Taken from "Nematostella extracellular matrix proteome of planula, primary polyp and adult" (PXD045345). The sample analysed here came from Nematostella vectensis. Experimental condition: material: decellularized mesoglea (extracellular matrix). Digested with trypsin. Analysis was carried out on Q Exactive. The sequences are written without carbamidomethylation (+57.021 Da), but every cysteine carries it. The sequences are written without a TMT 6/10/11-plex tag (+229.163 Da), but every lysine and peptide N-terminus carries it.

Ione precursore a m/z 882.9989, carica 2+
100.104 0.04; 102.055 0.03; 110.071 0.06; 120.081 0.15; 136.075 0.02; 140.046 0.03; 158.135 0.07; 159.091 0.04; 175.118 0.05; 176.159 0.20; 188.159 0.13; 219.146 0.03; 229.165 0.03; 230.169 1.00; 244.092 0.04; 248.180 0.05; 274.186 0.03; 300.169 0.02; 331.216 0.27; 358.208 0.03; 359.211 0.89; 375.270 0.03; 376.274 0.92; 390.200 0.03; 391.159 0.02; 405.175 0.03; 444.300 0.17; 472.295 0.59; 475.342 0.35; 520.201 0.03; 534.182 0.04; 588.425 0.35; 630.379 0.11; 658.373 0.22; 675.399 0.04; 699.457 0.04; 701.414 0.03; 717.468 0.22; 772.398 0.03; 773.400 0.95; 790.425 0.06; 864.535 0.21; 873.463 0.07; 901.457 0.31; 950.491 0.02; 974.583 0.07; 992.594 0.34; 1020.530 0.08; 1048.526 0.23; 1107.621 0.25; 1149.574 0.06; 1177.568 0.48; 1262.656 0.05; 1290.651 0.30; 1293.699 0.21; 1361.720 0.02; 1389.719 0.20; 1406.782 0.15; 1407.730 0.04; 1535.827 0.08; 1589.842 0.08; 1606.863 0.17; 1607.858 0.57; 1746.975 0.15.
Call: ELWDQFELVK
Match confidence: very high, 99%
Other possibilities: nothing close
Chemical formula: C78[13C]8H131N15[15N]2O22 | Monoisotopic mass: 1763.9864 Da | Bonds covered: 9 of 9 | Protein's organism: Nematostella vectensis | Precursor neutral mass: 1763.983 Da
Identified fragments: 102.055 imm. E; 120.081 imm. F; 159.091 imm. W; 230.169 cleaved tag; 244.092 int. DQ; 300.169 int. LW; 331.216 a1; 359.211 b1; 376.274 y1; 390.200 int. FEL; 391.159 int. DQF; 405.175 int. QFE; 444.300 a2; 472.295 b2; 475.342 y2; 520.201 int. DQFE; 588.425 y3; 630.379 a3; 658.373 b3; 699.457 y4-H2O; 717.468 y4; 773.400 b4; 864.535 y5; 873.463 a5; 901.457 b5; 974.583 y6-H2O; 992.594 y6; 1020.530 a6; 1048.526 b6; 1107.621 y7; 1149.574 a7; 1177.568 b7; 1262.656 a8; 1290.651 b8; 1293.699 y8; 1361.720 a9; 1389.719 b9; 1406.782 y9